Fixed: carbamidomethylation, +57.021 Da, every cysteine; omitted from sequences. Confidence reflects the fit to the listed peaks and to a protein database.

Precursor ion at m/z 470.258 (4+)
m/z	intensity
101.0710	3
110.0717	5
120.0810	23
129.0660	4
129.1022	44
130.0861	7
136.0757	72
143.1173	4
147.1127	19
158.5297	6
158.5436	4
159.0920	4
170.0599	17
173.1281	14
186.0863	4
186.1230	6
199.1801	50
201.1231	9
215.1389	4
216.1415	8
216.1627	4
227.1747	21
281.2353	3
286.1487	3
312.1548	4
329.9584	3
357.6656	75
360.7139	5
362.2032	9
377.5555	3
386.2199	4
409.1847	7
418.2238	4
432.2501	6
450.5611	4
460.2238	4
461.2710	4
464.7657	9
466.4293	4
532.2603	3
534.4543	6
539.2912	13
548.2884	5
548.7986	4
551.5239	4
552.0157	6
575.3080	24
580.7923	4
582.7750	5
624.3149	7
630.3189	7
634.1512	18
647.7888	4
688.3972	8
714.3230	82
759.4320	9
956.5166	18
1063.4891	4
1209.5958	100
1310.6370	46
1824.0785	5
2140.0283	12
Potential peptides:
  GKKVDGSVNAYAINVSQK [99%]
Modifications: none | Elemental formula: C81H136N24O27 | Source protein: U4/U6.U5 small nuclear ribonucleoprotein 27 kDa protein (SNRNP27, Q8WVK2) | Protein's organism: Homo sapiens | Order taken from the database: G1-K2, K3-V8, N9-A10, S16-Q17
Fragment matches: immonium Q at 101.0710; y1-H2O at 129.1022; y1-NH3 at 130.0861; immonium Y at 136.0757; y1 at 147.1127; b2 at 186.1230; y3 at 362.2032; b8++ at 386.2199; y4 at 461.2710; y5 at 575.3080; y6 at 688.3972; y7 at 759.4320; b10 at 956.5166

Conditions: Origin (species): Homo sapiens. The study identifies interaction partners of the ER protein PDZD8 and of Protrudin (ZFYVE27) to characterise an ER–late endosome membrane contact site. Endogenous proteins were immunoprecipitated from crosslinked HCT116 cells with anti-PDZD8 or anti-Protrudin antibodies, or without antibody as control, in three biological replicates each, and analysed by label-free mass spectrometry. Conditions of this sample: strain: HCT116; material: cells; treatment: DSP crosslinking; extract: immunoprecipitation, on-bead tryptic digest. The protein sample was treated with trypsin for digestion. Tandem mass spectra were obtained on Q Exactive Plus. Fragments with a clear isotope pattern were recalculated as singly charged ions.